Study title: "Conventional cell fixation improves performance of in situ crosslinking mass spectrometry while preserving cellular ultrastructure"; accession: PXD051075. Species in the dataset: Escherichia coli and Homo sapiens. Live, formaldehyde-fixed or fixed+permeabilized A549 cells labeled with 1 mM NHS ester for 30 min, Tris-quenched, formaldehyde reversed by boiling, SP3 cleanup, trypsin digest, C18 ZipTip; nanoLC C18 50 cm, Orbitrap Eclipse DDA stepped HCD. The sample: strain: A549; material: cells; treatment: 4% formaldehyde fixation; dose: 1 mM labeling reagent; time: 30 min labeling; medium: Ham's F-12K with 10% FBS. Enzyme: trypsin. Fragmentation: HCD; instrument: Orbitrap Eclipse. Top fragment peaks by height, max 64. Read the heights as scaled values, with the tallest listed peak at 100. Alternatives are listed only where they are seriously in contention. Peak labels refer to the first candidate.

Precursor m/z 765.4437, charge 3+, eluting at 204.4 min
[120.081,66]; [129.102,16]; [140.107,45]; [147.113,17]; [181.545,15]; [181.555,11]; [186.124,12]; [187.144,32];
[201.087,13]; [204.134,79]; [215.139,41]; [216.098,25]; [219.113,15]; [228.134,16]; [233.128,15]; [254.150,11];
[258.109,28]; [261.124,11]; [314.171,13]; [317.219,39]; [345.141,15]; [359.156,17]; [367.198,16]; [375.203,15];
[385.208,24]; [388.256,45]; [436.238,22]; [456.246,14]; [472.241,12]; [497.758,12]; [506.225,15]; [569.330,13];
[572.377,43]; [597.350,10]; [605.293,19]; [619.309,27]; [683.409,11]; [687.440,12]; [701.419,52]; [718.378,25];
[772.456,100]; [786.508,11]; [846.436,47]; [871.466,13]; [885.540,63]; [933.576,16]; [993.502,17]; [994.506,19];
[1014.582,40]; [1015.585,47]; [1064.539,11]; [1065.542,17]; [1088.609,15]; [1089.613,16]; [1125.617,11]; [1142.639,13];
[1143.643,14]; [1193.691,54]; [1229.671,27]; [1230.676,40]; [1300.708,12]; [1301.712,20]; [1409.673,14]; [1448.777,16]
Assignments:
120.081: F immonium
129.102: y_1-H2O+
147.113: y_1+
254.150: b_2-H2O+
436.238: b_8-H2O++
597.350: y_10++
687.440: y_6+
786.508: y_7+
871.466: b_8-H2O+
933.576: y_8+
1193.691: y_10+
ID: SK[Propionyl]GVFVQSVLPYFVATK[Propionyl]LAK, 30%; or SK[Propionyl]GVFVQSVLPYFVATKLAK[Propionyl], 5%
Same sequence; the site is what is uncertain.
Observed mass: 2293.309 Da